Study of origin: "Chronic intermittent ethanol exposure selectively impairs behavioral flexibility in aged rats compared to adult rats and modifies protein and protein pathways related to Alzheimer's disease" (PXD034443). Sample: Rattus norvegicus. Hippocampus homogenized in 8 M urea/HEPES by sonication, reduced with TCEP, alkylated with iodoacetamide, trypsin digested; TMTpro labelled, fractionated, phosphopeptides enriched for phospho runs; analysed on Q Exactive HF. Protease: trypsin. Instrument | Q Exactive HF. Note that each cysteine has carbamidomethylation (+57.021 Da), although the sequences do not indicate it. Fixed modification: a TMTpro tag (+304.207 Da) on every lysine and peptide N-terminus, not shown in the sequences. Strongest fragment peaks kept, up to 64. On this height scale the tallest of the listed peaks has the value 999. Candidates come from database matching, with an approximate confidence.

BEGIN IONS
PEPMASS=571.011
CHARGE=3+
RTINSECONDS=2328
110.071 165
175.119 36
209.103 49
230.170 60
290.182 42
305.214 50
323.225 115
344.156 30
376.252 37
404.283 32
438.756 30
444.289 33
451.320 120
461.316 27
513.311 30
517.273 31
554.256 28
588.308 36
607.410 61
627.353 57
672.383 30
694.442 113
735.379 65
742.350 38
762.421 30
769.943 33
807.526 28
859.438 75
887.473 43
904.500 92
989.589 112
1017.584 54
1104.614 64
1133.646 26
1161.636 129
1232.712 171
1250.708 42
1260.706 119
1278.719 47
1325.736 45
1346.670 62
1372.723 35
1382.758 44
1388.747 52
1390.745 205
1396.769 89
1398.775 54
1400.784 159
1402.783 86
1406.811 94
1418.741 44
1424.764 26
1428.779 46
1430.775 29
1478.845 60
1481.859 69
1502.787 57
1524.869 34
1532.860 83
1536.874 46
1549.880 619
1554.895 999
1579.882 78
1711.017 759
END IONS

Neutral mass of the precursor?
A neutral mass of 1710.011 Da follows from (m/z − 1.00728) × 3.

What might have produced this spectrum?
1. RPMSQISGVK (confident, 99%)

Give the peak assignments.
305.214 is cleaved tag; 451.320 is y1; 461.316 is b1; 607.410 is y3; 672.383 is b3-NH3; 694.442 is y4; 807.526 is y5; 887.473 is b5-NH3; 904.500 is b5; 989.589 is a6; 1017.584 is b6; 1104.614 is b7; 1133.646 is a8; 1161.636 is b8; 1232.712 is a9; 1250.708 is y9; 1260.706 is b9; 1711.017 is prec

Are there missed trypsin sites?
There are none.

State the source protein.
3',5'-cyclic-AMP phosphodiesterase 4D (Pde4d, P14270), residues 354 to 363; number of other genes with the same peptide: 1.

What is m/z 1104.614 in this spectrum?
m/z 1104.614 is due to b7, that is, the first 7 residues (RPMSQIS), charge 1+.